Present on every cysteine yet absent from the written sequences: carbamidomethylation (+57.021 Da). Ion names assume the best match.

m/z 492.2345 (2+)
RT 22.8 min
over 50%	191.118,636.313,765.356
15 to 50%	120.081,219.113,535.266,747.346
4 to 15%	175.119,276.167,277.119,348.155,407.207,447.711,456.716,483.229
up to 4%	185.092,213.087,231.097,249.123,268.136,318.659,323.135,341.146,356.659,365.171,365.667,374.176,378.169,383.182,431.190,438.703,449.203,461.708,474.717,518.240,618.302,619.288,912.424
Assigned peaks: 120.081 = immonium F | 175.119 = y1 | 191.118 = a2 | 213.087 = int. ET-H2O | 219.113 = b2 | 231.097 = int. ET | 249.123 = int. FE-CO | 268.136 = y4++ | 276.167 = y2 | 277.119 = int. FE | 318.659 = y5++ | 348.155 = b3 | 374.176 = y6-H2O++ | 383.182 = y6++ | 407.207 = y3 | 431.190 = b4-H2O | 447.711 = y7-H2O++ | 449.203 = b4 | 456.716 = y7++ | 483.229 = p-H2O++ | 518.240 = y4-NH3 | 535.266 = y4 | 618.302 = y5-H2O | 619.288 = y5-NH3 | 636.313 = y5 | 747.346 = y6-H2O | 765.356 = y6 | 912.424 = y7
Best candidate: AFETQMTR - near certain, 99%
Molecular formula: C41H66N12O14S; Calculated monoisotopic mass: 982.4542 Da; Backbone bonds with an ion: 7 of 7; Precursor neutral mass: 982.454 Da

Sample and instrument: The spectra were recorded with HCD fragmentation. These are synthetic peptides, not a digest.